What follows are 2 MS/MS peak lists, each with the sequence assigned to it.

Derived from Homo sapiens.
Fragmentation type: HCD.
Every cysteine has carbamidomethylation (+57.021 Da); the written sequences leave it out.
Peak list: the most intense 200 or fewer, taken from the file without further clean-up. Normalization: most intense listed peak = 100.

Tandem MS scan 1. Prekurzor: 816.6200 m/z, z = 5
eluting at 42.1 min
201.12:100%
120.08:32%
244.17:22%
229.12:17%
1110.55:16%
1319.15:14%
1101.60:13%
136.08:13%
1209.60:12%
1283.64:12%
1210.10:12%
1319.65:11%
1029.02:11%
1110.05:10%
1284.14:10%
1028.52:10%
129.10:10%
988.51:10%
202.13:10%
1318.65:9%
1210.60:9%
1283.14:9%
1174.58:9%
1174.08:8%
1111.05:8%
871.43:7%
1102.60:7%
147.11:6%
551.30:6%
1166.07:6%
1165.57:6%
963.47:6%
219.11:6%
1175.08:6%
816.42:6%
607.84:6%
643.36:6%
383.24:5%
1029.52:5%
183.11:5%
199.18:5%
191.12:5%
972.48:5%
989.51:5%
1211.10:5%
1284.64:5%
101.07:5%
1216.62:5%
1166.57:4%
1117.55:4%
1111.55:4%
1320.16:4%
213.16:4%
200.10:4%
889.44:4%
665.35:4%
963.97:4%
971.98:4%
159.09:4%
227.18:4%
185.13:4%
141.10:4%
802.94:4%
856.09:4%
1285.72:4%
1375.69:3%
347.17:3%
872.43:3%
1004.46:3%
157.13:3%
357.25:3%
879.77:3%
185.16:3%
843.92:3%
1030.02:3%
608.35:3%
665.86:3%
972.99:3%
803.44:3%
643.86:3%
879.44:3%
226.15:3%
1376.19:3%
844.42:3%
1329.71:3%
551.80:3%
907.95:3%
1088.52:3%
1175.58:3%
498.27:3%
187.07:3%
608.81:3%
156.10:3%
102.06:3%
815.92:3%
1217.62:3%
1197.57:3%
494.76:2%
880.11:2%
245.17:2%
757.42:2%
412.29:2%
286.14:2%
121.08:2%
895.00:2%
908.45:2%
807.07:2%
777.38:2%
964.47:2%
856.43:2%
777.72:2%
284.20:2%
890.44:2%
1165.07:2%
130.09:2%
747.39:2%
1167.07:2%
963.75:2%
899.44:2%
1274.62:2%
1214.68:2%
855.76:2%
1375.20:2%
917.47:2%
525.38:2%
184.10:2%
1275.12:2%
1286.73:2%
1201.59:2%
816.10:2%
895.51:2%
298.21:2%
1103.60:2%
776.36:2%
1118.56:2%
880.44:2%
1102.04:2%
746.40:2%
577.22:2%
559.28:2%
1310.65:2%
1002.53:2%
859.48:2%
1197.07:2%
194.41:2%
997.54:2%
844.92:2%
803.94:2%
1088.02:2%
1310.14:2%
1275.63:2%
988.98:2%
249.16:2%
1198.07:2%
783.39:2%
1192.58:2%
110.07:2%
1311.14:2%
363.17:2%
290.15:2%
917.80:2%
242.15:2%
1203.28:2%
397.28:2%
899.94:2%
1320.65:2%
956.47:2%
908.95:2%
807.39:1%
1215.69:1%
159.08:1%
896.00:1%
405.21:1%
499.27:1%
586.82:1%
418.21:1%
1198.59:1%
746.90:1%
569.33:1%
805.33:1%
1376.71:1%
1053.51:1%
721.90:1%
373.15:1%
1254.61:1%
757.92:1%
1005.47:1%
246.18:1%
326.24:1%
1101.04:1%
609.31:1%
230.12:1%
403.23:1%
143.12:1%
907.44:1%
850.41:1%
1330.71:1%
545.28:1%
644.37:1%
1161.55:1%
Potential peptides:
1. DLGEENFKALVLIAFAQYLQQCPFEDHVKLVNEVT with an M+1 precursor (fairly confident)
Calculated mass: 4077.0558 Da; Explained intensity: 69%; Backbone bonds with an ion: 16 of 34
Fragment annotation:
m/z 101.07: immonium Q
m/z 102.06: y1-H2O
m/z 110.07: immonium H
m/z 120.08: immonium F
m/z 121.08: immonium F isotope
m/z 136.08: immonium Y
m/z 157.13: internal AL-CO
m/z 159.08: internal GE-CO
m/z 185.13: internal AL
m/z 185.16: internal LV-CO
m/z 187.07: internal GE
m/z 191.12: internal AF-CO
m/z 199.18: internal LI-CO
m/z 200.10: internal AQ
m/z 201.12: a2
m/z 202.13: a2 isotope
m/z 213.16: internal LV
m/z 219.11: internal AF
m/z 227.18: internal LI
m/z 229.12: b2
m/z 230.12: b2 isotope
m/z 242.15: internal LQ
m/z 284.20: internal ALV
m/z 286.14: b3
m/z 290.15: internal AFA
m/z 298.21: internal LIA
m/z 326.24: internal LVL
m/z 347.17: internal FAQ
m/z 363.17: internal AQY
m/z 397.28: internal ALVL
m/z 403.23: internal IAFA
m/z 405.21: internal QYL
m/z 412.29: internal KALV
m/z 418.21: internal AFAQ
m/z 559.28: b10++
m/z 608.81: b11++
m/z 665.35: b12++
m/z 665.86: b12++ isotope
m/z 721.90: b13++
m/z 757.42: b14++
m/z 757.92: b14++ isotope
m/z 805.33: b7
m/z 843.92: y14++
m/z 844.42: y14++ isotope
m/z 844.92: y14++ 2nd isotope
m/z 855.76: y21+++
m/z 856.09: y21+++ isotope
m/z 856.43: y21+++ 2nd isotope
m/z 879.44: y22+++
m/z 879.77: y22+++ isotope
m/z 880.11: y22+++ 2nd isotope
m/z 880.44: y22+++ 3rd isotope
m/z 899.44: y15-NH3++
m/z 899.94: y15-NH3++ isotope
m/z 907.95: y15++
m/z 908.45: y15++ isotope
m/z 908.95: y15++ 2nd isotope
m/z 963.47: y16-NH3++
m/z 963.97: y16-NH3++ isotope
m/z 964.47: y16-NH3++ 2nd isotope
m/z 971.98: y16++
m/z 972.48: y16++ isotope
m/z 972.99: y16++ 2nd isotope
m/z 1004.46: b9
m/z 1005.47: b9 isotope
m/z 1028.52: y17++
m/z 1029.02: y17++ isotope
m/z 1029.52: y17++ 2nd isotope
m/z 1030.02: y17++ 3rd isotope
m/z 1101.04: y18-H2O++
m/z 1110.05: y18++
m/z 1110.55: y18++ isotope
m/z 1111.05: y18++ 2nd isotope
m/z 1111.55: y18++ 3rd isotope
m/z 1117.55: b10
m/z 1118.56: b10 isotope
m/z 1165.07: y19-H2O++
m/z 1165.57: y19-NH3++
m/z 1166.07: y19-NH3++ isotope
m/z 1166.57: y19-NH3++ 2nd isotope
m/z 1167.07: y19-NH3++ 3rd isotope
m/z 1174.08: y19++
m/z 1174.58: y19++ isotope
m/z 1175.08: y19++ 2nd isotope
m/z 1175.58: y19++ 3rd isotope
m/z 1209.60: y20++
m/z 1210.10: y20++ isotope
m/z 1210.60: y20++ 2nd isotope
m/z 1211.10: y20++ 3rd isotope
m/z 1216.62: b11
m/z 1217.62: b11 isotope
m/z 1274.62: y21-NH3++
m/z 1275.12: y21-NH3++ isotope
m/z 1275.63: y21-NH3++ 2nd isotope
m/z 1283.14: y21++
m/z 1283.64: y21++ isotope
m/z 1284.14: y21++ 2nd isotope
m/z 1284.64: y21++ 3rd isotope
m/z 1310.14: y22-NH3++
m/z 1310.65: y22-NH3++ isotope
m/z 1311.14: y22-NH3++ 2nd isotope
m/z 1318.65: y22++
m/z 1319.15: y22++ isotope
m/z 1319.65: y22++ 2nd isotope
m/z 1320.16: y22++ 3rd isotope
m/z 1329.71: b12
m/z 1330.71: b12 isotope
m/z 1375.20: y23++
m/z 1375.69: y23++ isotope
m/z 1376.19: y23++ 2nd isotope
m/z 1376.71: y23++ 3rd isotope

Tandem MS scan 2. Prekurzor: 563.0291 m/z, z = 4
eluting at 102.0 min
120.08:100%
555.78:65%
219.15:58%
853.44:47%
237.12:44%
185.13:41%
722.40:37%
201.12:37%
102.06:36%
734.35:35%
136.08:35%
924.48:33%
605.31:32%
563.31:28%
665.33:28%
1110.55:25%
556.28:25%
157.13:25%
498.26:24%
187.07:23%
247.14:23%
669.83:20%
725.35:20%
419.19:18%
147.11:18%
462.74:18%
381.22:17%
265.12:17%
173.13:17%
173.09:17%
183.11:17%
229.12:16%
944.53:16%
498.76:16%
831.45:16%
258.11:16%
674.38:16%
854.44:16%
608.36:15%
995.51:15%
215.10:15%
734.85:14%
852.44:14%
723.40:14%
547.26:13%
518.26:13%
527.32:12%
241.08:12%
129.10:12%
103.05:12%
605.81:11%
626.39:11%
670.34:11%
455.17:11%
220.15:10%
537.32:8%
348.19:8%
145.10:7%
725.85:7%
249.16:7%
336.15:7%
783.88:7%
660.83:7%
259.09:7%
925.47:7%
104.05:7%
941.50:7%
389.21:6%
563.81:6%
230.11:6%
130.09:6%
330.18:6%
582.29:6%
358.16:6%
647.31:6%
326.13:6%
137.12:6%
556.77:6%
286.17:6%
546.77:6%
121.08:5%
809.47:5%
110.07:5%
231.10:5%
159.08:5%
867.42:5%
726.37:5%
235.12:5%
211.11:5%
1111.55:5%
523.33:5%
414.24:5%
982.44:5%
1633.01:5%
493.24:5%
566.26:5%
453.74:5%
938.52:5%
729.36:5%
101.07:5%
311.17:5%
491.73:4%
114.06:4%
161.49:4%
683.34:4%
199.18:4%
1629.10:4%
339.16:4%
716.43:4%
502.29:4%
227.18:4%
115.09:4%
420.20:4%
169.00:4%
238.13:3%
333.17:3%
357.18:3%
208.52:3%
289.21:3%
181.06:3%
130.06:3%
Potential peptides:
1. FVTYATVEEVDAAMNARPHK (confident)
Calculated mass: 2248.0947 Da; Error: -3.3 ppm; Explained intensity: 73%; Backbone bonds with an ion: 16 of 19
Fragment annotation:
m/z 102.06: immonium E
m/z 104.05: immonium M
m/z 110.07: immonium H
m/z 120.08: immonium F
m/z 121.08: immonium F isotope
m/z 129.10: y1-H2O
m/z 130.09: y1-NH3
m/z 136.08: immonium Y
m/z 145.10: internal AT-CO
m/z 147.11: y1
m/z 159.08: internal DA-CO
m/z 173.09: internal AT
m/z 173.13: internal VT-CO
m/z 183.11: internal VT-H2O
m/z 187.07: internal DA
m/z 201.12: internal VT
m/z 211.11: internal VE-H2O
m/z 215.10: internal VD
m/z 219.15: a2
m/z 220.15: a2 isotope
m/z 229.12: internal VE
m/z 231.10: internal EE-CO
m/z 235.12: internal PH
m/z 237.12: internal TY-CO
m/z 238.13: internal TY-CO isotope
m/z 241.08: internal EE-H2O
m/z 247.14: b2
m/z 258.11: internal DAA
m/z 259.09: internal EE
m/z 265.12: internal TY
m/z 330.18: b3-H2O
m/z 336.15: internal TYA
m/z 348.19: b3
m/z 357.18: internal VDAA
m/z 358.16: internal VEE
m/z 381.22: y3
m/z 462.74: y8++
m/z 493.24: b4-H2O
m/z 498.26: y9++
m/z 498.76: y9++ isotope
m/z 537.32: y4
m/z 546.77: y10-H2O++
m/z 547.26: y10-NH3++
m/z 555.78: y10++
m/z 556.28: y10++ isotope
m/z 556.77: y10++ 2nd isotope
m/z 582.29: b5
m/z 605.31: y11++
m/z 605.81: y11++ isotope
m/z 608.36: y5
m/z 660.83: y12-H2O++
m/z 665.33: b6-H2O
m/z 669.83: y12++
m/z 683.34: b6
m/z 722.40: y6
m/z 723.40: y6 isotope
m/z 725.35: y13-H2O++
m/z 734.35: y13++
m/z 734.85: y13++ isotope
m/z 783.88: y14++
m/z 853.44: y7
m/z 854.44: y7 isotope
m/z 924.48: y8
m/z 995.51: y9
m/z 1110.55: y10
m/z 1111.55: y10 isotope